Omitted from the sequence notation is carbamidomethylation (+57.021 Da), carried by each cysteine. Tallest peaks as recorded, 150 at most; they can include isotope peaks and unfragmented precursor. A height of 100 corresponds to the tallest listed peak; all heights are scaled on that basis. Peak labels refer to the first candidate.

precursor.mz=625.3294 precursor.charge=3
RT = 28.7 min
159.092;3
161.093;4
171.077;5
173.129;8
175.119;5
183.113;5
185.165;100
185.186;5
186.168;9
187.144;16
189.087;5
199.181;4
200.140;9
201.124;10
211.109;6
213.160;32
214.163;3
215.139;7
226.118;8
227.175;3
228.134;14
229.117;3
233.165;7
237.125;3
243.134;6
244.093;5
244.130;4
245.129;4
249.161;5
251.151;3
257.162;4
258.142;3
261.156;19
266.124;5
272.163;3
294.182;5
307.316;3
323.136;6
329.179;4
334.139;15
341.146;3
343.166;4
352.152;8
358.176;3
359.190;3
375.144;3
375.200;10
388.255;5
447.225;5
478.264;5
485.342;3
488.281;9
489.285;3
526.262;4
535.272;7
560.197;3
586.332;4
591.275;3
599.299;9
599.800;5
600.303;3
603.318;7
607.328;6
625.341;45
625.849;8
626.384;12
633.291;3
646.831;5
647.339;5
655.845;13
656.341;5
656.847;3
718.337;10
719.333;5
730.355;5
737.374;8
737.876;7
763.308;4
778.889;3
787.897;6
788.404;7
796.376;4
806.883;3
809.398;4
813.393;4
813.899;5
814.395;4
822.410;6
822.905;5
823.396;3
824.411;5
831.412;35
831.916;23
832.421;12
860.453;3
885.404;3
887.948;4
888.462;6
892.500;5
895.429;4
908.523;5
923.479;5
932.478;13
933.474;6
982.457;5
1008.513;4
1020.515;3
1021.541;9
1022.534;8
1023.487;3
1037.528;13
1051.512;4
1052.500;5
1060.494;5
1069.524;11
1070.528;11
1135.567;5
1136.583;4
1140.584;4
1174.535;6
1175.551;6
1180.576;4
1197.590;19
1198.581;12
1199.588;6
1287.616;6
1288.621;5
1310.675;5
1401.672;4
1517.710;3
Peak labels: a2+ = 185.165, y7+ = 831.412, b2+ = 213.160, y11+ = 1197.590, y2+ = 261.156, int. TI-CO = 187.144, int. STY-H2O = 334.139, int. LN = 228.134, y8+ = 932.478, y12++ = 655.845, y7+ iso1 = 832.421, y9+ = 1069.524, y9+ iso1 = 1070.528, y3+ = 375.200, int. LS = 201.124, y6+ = 718.337, y4+ = 488.281, a2+ iso1 = 186.168, y11++ = 599.299, int. LN-CO = 200.140, y13++ = 737.374, int. STY = 352.152, int. LS-CO = 173.129, y5+ = 603.318, y14++ iso1 = 788.404, int. TI = 215.139, y13++ iso1 = 737.876, y9++ = 535.272, y15-H2O++ = 822.410, y14++ = 787.897, y8+ iso1 = 933.474, int. ST = 189.087, y12++ iso1 = 656.341, y9-NH3+ = 1052.500, y12+ = 1310.675, y11++ iso1 = 599.800, y12-NH3++ = 647.339, int. ST-H2O = 171.077, int. LS-H2O = 183.113, y12-H2O++ = 646.831, int. GAH = 266.124, y15-H2O++ iso1 = 822.905, int. ST-CO = 161.093, y2-NH3+ = 244.130, y11-NH3+ = 1180.576, y9-H2O++ = 526.262, y16++ = 887.948, y9-H2O+ = 1051.512, y10+ = 1140.584, y14-H2O++ = 778.889, b2+ iso1 = 214.163, y3-NH3+ = 358.176, y12++ iso2 = 656.847, y4+ iso1 = 489.285, int. ID = 229.117, y11++ iso2 = 600.303
Proposed peptide: VLSTYLGAHTIDDLNNK (very strong, 99%)
Formula: C82H132N22O28; Mass error: +4.4 ppm; Intensity explained: 57%; Bond coverage: 15 of 16; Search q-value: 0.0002; Measured neutral mass: 1872.966 Da; Residues the ladder does not order: N16-K17

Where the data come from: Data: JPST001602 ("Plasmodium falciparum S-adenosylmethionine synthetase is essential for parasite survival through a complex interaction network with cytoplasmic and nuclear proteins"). Experimental condition: organism: Plasmodium falciparum; strain: NF54; extract: streptavidin pull-down of biotinylated proteins; method: nanoLC-MS/MS Orbitrap Exploris 480 DDA positive mode. Proteolytic enzyme: trypsin. MS2 fragmentation method: HCD.